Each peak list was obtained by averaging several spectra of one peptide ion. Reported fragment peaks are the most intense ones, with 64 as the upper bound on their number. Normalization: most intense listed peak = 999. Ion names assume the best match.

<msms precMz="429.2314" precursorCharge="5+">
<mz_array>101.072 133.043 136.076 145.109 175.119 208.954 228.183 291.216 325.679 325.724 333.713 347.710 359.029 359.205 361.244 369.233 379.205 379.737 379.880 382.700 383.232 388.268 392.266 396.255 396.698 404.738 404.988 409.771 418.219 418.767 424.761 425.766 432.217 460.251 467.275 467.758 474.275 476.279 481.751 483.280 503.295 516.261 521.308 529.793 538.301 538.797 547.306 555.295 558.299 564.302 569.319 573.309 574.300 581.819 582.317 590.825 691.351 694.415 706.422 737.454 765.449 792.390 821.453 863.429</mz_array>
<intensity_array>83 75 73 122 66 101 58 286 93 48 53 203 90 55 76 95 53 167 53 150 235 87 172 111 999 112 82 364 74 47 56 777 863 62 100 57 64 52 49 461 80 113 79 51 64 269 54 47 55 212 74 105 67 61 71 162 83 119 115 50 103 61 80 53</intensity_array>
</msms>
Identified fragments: y1 (291.216), y2 (392.266), y3 (521.308), y5^2 (425.766), y6^2 (483.280), y7^2 (547.306), y8^2 (590.825), b5 (792.390), b5^2 (396.698), b6 (863.429), b6^2 (432.217), b7^2 (481.751), y3-H2O (503.295), y6-H2O^2 (474.275), y7-H2O^2 (538.301), y7-NH3^2 (538.797), y8-H2O^2 (581.819), y8-NH3^2 (582.317), b5-H3PO4 (694.415), b5-H3PO4^2 (347.710), b6-H3PO4 (765.449), b6-H3PO4^2 (383.232), b8-H3PO4^2 (476.279), b8-H2O^2 (516.261), internal-QDGK(+144.10) (573.309), internal-DGK(+144.10)E (574.300), Q immonium (101.072), cleaved tag (145.109)
Likeliest peptide: (+144.10)-S(+79.97)RPLNAVSQDGK(+144.10)ETK(+144.10) (confidence 0.99)
Matched intensity: 64%
Bonds covered: 9 of 14
Protein: Y-box-binding protein 3 (Ybx3, Q9JKB3)
Protein's organism: Mus musculus
Residues whose order the peaks leave open: S1-N5, G11-K12

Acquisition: The biological source of the sample is Mus musculus. Fragment ions were generated by HCD.